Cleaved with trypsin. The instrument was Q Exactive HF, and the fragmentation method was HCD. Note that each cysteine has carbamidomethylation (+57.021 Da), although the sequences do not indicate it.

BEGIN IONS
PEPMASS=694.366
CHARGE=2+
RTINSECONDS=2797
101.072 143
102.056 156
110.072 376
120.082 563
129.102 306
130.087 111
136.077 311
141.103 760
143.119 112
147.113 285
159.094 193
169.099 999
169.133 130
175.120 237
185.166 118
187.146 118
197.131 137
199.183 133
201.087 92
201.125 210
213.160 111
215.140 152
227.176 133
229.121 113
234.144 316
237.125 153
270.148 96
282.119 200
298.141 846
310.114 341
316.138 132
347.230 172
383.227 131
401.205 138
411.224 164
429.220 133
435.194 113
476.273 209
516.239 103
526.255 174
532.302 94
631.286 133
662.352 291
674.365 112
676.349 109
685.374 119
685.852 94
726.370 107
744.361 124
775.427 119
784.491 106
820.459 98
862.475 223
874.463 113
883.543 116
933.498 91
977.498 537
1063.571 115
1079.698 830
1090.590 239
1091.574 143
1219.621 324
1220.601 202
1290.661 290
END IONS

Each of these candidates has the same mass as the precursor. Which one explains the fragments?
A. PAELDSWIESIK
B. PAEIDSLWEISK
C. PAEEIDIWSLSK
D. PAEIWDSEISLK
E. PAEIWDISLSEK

Choice B, PAEIDSLWEISK. Compare the matched b and y ions: 13 for A, 16 for B, 8 for C, 9 for D and 9 for E.

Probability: 99%
Interpreted peaks: y1 = 147.113; y2 = 234.144; y3 = 347.230; y4 = 476.273; y5 = 662.352; y6 = 775.427; y7 = 862.475; y8 = 977.498; y9 = 1090.590; y10 = 1219.621; y11 = 1290.661; b2 = 169.099; b3 = 298.141; b4 = 411.224; b5 = 526.255; b7 = 726.370; y1-H2O = 129.102; y1-NH3 = 130.087; a2 = 141.103; a3 = 270.148; a4 = 383.227; precursor-NH3++ = 685.852; internal AE = 201.087; internal SL = 201.125; internal ID = 229.121; imm. E = 102.056; imm. W = 159.094